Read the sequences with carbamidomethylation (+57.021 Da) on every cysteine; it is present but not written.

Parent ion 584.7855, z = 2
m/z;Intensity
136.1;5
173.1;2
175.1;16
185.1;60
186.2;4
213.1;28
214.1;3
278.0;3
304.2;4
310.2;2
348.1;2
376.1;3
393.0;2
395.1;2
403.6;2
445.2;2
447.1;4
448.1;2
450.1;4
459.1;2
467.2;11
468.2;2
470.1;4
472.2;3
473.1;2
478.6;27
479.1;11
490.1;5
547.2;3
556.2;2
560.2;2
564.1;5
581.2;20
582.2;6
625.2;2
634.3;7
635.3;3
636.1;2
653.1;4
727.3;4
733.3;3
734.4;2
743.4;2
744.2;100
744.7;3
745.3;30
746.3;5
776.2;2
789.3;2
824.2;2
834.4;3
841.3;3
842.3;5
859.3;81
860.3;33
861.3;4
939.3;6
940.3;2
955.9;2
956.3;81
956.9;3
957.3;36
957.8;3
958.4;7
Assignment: VIPDYNYER (very high)
Molecular formula: C53H77N13O17 | Theoretical neutral mass: 1167.5560 Da | Error: +0.3 ppm | Matched intensity: 73% | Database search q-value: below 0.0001 | From protein: Uncharacterized protein (Tery_4045, Q10XG5) | Position in protein: 143-151 | Organism: Trichodesmium erythraeum | Neutral mass: 1167.556 Da | Residues whose order the peaks leave open: V1-I2
Peak labels: 175.1 = y1; 304.2 = y2; 467.2 = y3; 581.2 = y4; 744.2 = y5; 859.3 = y6; 956.3 = y7; 478.6 = y7(2+); 213.1 = b2; 310.2 = b3; 450.1 = y3-17; 564.1 = y4-17; 727.3 = y5-17; 841.3 = y6-18; 842.3 = y6-17; 939.3 = y7-17; 185.1 = a2; 560.2 = a5; 136.1 = Y immonium; 468.2 = y3 iso1; 582.2 = y4 iso1; 860.3 = y6 iso1; 940.3 = y7-17 iso1

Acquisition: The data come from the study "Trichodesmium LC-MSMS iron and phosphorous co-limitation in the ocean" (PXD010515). Sample source (organism): Trichodesmium erythraeum IMS101. The proteins were cleaved with trypsin. Acquired on Orbitrap Fusion. Fragment tolerance: 0.5 m/z.